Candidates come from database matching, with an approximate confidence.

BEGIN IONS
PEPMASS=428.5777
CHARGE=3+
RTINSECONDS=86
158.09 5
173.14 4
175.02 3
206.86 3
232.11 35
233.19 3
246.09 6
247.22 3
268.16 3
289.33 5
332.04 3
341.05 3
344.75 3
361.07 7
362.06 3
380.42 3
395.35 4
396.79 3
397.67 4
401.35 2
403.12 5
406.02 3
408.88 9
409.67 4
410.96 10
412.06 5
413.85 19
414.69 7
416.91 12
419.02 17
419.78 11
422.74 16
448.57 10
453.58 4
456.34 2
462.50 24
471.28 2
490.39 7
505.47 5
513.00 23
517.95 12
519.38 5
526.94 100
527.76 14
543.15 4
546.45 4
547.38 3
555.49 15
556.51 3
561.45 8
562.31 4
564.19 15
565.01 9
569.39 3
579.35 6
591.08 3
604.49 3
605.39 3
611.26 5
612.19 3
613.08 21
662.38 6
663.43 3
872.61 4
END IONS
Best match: RVRPITAEEGR, very strong, 99%
Mods: none
Elemental formula: C53H94N20O17
From protein: Mitochondrial RNA binding complex 1 subunit domain-containing protein (Tb07.29K4.480, Q57VS6)
Position in protein: 497-507
Precursor neutral mass: 1282.711 Da
Stretches of unproven order: V2-R3, P4-I5, G10-R11
Explained peaks: 526.94 is b9^2+, 232.11 is y2, 462.50 is b8^2+, 422.74 is p-H2O^3+, 564.19 is y10^2+, 555.49 is b10^2+ or y10-H2O^2+, 517.95 is b9-H2O^2+, 561.45 is y5, 490.39 is y4, 662.38 is y6, 395.35 is b3-NH3, 562.31 is y5 isotope, 872.61 is y8, 663.43 is y6 isotope

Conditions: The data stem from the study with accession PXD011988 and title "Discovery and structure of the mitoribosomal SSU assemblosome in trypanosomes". This one is from Trypanosoma brucei brucei TREU927. Sample conditions: strain: TREU927; material: affinity-purified mitoribosomal small subunit assembly intermediate. Digestion enzyme: trypsin. Mass spectrometer used: LTQ Orbitrap Elite. Low-resolution MS/MS; allow 0.5 m/z on fragment masses.